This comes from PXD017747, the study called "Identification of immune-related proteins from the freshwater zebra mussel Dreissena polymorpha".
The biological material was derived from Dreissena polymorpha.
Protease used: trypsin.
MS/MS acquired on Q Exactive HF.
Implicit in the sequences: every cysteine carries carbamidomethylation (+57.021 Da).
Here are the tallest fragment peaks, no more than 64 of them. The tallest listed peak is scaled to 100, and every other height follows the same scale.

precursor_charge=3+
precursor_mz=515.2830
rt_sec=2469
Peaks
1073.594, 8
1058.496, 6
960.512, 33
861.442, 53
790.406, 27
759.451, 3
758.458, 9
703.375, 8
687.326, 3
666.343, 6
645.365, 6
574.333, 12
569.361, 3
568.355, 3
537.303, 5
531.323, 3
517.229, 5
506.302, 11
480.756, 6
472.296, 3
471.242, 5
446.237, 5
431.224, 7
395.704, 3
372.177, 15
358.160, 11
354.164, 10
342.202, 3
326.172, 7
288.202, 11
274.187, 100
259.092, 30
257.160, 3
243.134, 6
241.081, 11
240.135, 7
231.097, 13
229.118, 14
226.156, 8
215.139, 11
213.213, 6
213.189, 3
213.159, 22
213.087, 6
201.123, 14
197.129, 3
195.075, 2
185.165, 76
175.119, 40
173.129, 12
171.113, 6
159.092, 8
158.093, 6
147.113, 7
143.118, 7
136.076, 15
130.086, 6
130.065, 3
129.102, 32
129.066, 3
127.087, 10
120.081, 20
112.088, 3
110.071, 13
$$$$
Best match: IVEEIVASEKGDVR (confident, 99%)
Formula: C66H114N18O24 | Calculated mass: 1542.8253 Da | Precursor error: +1.2 ppm | Explained intensity: 71% | Backbone bonds with an ion: 11 of 13 | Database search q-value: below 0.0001 | Protein match: VWFA domain-containing protein (DPMN_101876, A0A9D4LI89) | Position in protein: 49-62 | Organism: Dreissena polymorpha
Peak identities:
y1 175.119
y2 274.187
y4 446.237
y5 574.333
y6 703.375
y7 790.406
y7++ 395.704
y8 861.442
y8++ 431.224
y9 960.512
y9++ 480.756
y10 1073.594
y10++ 537.303
y12++ 666.343
b2 213.159
b3 342.202
b4 471.242
y1-NH3 158.093
y2-NH3 257.160
a2 185.165
VA-CO internal 143.118
VA internal 171.113
VE-CO internal 201.123
EI-CO internal 215.139
VE internal 229.118
EE-CO internal 231.097
EE-H2O internal 241.081
EI internal 243.134
EE internal 259.092
EEI-H2O internal 354.164
VEE internal 358.160
EEI internal 372.177
imm R-NH3 112.088